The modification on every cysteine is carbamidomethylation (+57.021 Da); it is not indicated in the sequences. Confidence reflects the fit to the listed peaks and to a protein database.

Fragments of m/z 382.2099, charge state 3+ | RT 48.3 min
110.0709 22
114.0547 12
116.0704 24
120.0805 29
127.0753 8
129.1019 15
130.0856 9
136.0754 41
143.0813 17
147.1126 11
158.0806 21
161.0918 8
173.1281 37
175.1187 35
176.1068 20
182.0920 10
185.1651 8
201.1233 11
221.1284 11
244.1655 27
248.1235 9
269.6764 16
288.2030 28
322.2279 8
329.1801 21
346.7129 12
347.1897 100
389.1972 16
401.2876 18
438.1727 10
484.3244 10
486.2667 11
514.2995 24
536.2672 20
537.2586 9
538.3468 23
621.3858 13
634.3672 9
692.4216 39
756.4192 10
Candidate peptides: {"STTVAM(ox)HLLR": "99%"}
Mods: oxidation on M6
Mass error: +0.7 ppm
Explained intensity: 27%
Bonds covered: 5 of 9
Organism: Mycobacterium tuberculosis
Peak labels:
mz,ion
692.4216,y6-CH4SO
175.1187,y1
288.2030,y2
538.3468,y4
110.0709,imm H
401.2876,y3
269.6764,y4^2+
621.3858,y5-CH4SO
756.4192,y6
161.0918,a2

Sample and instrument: Sample organism: Mycobacterium tuberculosis H37Rv. The proteins were cleaved with trypsin. The data come from Orbitrap Eclipse.